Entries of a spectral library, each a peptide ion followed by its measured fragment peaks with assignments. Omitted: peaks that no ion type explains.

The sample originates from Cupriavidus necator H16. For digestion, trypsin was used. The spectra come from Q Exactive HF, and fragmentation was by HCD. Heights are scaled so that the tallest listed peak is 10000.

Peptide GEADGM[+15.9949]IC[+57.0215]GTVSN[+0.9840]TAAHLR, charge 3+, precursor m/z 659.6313
#1 (159.077,4172) a2
#2 (173.056,1104) internal-DG
#3 (175.119,1166) y1
#4 (187.071,6235) b2
#5 (244.093,1315) internal-ADG
#6 (258.109,1346) b3
#7 (301.096,1361) internal-C[+57.0215]GT-H2O
#8 (319.107,1567) internal-C[+57.0215]GT
#9 (320.091,946) internal-DGM[+15.9949]
#10 (334.696,1165) y6++
#11 (391.129,901) internal-ADGM[+15.9949]
#12 (392.209,881) y7++
#13 (425.262,1174) y3
#14 (435.725,2238) y8++
#15 (496.299,1820) y4
#16 (567.336,2576) y5
#17 (644.314,1501) y12++
#18 (668.385,3491) y6
#19 (700.853,912) y13++
#20 (783.411,4822) y7
#21 (870.444,10000) y8
#22 (895.912,977) y17++
#23 (969.516,1949) y9
#24 (990.367,923) b10-H2O
#25 (1127.581,1927) y11
#26 (1287.611,1527) y12
Certainty: 0.99

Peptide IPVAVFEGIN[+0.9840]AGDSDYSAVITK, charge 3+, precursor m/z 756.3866
#1 (159.076,3560) internal-SA
#2 (169.134,995) internal-PV-CO
#3 (171.113,1046) internal-VA
#4 (187.071,2021) internal-EG
#5 (197.129,1110) internal-PV
#6 (203.066,1011) internal-DS
#7 (211.144,859) b2
#8 (244.093,1462) internal-N[+0.9840]AG
#9 (248.160,4048) y2
#10 (268.166,2268) internal-PVA
#11 (359.120,2389) internal-N[+0.9840]AGD
#12 (361.245,3940) y3
#13 (367.234,3740) internal-PVAV
#14 (381.250,2185) b4
#15 (452.322,1256) a5
#16 (460.313,1547) y4
#17 (480.318,4507) b5
#18 (514.302,1351) internal-PVAVF
#19 (531.350,1543) y5
#20 (618.382,4802) y6
#21 (627.387,1989) b6
#22 (643.344,1541) internal-PVAVFE
#23 (781.445,4741) y7
#24 (785.457,1221) a8
#25 (795.439,956) b8-H2O
#26 (813.450,10000) b8
#27 (896.472,3687) y8
#28 (926.535,2908) b9
#29 (983.504,5098) y9
#30 (1041.563,2294) b10
#31 (1098.533,2207) y10
#32 (1137.543,1091) y11-H2O
#33 (1155.552,8755) y11
#34 (1341.617,2876) y13
Certainty: 0.99

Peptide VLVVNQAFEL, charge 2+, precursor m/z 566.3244
#1 (84.045,1183) imm(E-H2O)
#2 (86.097,10000) imm(L/I)
#3 (101.071,518) imm(Q)
#4 (102.055,1903) imm(E)
#5 (120.081,5381) imm(F)
#6 (132.102,3643) y1
#7 (185.165,2262) a2
#8 (213.160,2642) b2
#9 (243.110,859) internal-NQ
#10 (243.134,4553) y2-H2O
#11 (249.124,523) internal-FE-CO
#12 (261.145,450) y2
#13 (277.118,1646) internal-FE
#14 (312.228,1405) b3
#15 (314.146,942) internal-NQA
#16 (342.178,519) internal-VNQ
#17 (413.214,619) internal-VNQA
#18 (653.401,742) b6
#19 (724.436,836) b7
Certainty: 0.99

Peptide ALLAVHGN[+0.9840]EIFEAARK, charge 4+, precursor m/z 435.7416
#1 (120.081,10000) imm(F)
#2 (130.087,653) y1-NH3
#3 (157.134,9292) a2
#4 (185.129,3523) b2
#5 (199.181,1500) internal-LL-CO
#6 (223.148,640) y4++
#7 (227.175,916) internal-LL
#8 (249.124,1005) internal-FE-CO
#9 (277.118,658) internal-FE
#10 (278.664,941) y5-H2O++
#11 (361.204,1521) y6++
#12 (374.251,1166) y3
#13 (424.883,912) y11+++
#14 (439.158,890) internal-HGN[+0.9840]E
#15 (445.288,4692) y4
#16 (457.906,651) y12+++
#17 (481.585,716) y13+++
#18 (519.279,971) y14+++
#19 (556.319,650) y5-H2O
#20 (568.291,1002) y10++
#21 (574.331,5513) y5
#22 (636.821,2491) y11++
#23 (721.400,4255) y6
#24 (1135.577,660) y10
Certainty: 0.95

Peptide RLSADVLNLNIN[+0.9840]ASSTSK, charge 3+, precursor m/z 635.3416
#1 (147.113,1465) y1
#2 (173.129,1086) internal-LS-CO
#3 (200.140,2079) internal-LN-CO
#4 (201.124,872) internal-LS
#5 (228.134,3154) internal-LN
#6 (234.145,737) y2
#7 (378.225,731) b7++
#8 (422.225,971) y4
#9 (435.245,734) b8++
#10 (491.788,1072) b9++
#11 (509.257,1909) y5
#12 (543.289,5181) b5
#13 (580.294,2646) y6
#14 (642.357,9302) b6
#15 (695.321,10000) y7
#16 (727.447,928) a7
#17 (755.442,5239) b7
#18 (808.411,3591) y8
#19 (869.484,8848) b8
#20 (905.421,1300) y9-NH3
#21 (922.448,4011) y9
#22 (982.572,1171) b9
#23 (1035.532,851) y10
#24 (1079.590,907) b10-NH3
#25 (1096.612,2378) b10
#26 (1132.547,834) y11-NH3
Certainty: 0.99